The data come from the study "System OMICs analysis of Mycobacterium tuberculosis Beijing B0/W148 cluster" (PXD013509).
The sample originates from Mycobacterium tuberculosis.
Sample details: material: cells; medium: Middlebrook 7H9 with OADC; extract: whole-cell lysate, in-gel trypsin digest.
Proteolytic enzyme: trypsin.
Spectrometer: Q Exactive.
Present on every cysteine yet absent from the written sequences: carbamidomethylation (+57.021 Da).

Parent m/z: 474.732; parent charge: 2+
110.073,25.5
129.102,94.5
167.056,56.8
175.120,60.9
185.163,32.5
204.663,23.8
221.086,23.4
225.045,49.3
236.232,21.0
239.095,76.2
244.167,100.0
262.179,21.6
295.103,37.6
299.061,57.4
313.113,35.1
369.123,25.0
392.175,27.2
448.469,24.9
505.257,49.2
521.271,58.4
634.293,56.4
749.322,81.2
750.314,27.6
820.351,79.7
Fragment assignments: 175.120 = y1; 392.175 = y3; 505.257 = y4; 634.293 = y5; 749.322 = y6; 820.351 = y7
Top hit: KADELGCR (confidence 99%)
PTMs: only the fixed ones
Monoisotopic mass: 947.4495 Da
Backbone bonds with an ion: 6 of 7
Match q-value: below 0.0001
Source protein: Uncharacterized protein Rv1899c (Rv1899c, P9WK29)
Taxon: Mycobacterium tuberculosis